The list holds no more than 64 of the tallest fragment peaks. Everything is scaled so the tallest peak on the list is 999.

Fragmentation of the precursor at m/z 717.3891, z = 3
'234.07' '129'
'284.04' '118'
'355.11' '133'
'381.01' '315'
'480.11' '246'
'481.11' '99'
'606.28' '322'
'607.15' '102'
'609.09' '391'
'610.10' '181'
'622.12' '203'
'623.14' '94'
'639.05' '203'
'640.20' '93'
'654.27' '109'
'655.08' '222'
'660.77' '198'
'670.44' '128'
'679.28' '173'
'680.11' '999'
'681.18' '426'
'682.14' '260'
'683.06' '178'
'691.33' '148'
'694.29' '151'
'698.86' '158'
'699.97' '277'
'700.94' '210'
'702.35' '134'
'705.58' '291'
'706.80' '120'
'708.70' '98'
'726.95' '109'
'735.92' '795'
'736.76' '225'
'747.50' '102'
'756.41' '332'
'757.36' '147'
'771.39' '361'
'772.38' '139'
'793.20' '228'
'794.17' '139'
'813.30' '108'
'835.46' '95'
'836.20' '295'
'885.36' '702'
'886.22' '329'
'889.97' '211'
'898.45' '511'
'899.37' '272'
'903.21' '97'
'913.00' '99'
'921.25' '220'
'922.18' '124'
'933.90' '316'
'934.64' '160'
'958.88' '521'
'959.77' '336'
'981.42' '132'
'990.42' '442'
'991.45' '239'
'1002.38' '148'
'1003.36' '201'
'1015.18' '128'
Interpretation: GILAGNIFDLGSAQLAEVFSK, probability 99%
Modifications: none | Elemental formula: C98H156N24O30 | Theoretical neutral mass: 2149.1419 Da | Precursor mass error: +1.6 ppm | Share of listed intensity explained: 59% | Backbone bonds with an ion: 12 of 20
Matched peaks:
| m/z | ion |
|---|---|
| 234.07 | y2 |
| 381.01 | y3 |
| 480.11 | y4 |
| 609.09 | y5 |
| 680.11 | y6 |
| 793.20 | y7 |
| 921.25 | y8 |
| 756.41 | y14^2+ |
| 898.45 | y17^2+ |
| 933.90 | y18^2+ |
| 990.42 | y19^2+ |
| 284.04 | b3 |
| 355.11 | b4 |
| 679.28 | b14^2+ |
| 735.92 | b15^2+ |
| 771.39 | b16^2+ |
| 836.20 | b17^2+ |
| 885.36 | b18^2+ |
| 958.88 | b19^2+ |
| 1002.38 | b20^2+ |
| 622.12 | b7-17 |
| 606.28 | b13-18^2+ |
| 481.11 | y4 13C |
| 610.10 | y5 13C |
| 623.14 | b7-17 13C |
| 681.18 | y6 13C |
| 794.17 | y7 13C |
| 922.18 | y8 13C |

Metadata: Enzyme: trypsin. Dissociation method: CID. Low-resolution MS/MS; allow 0.5 m/z on fragment masses.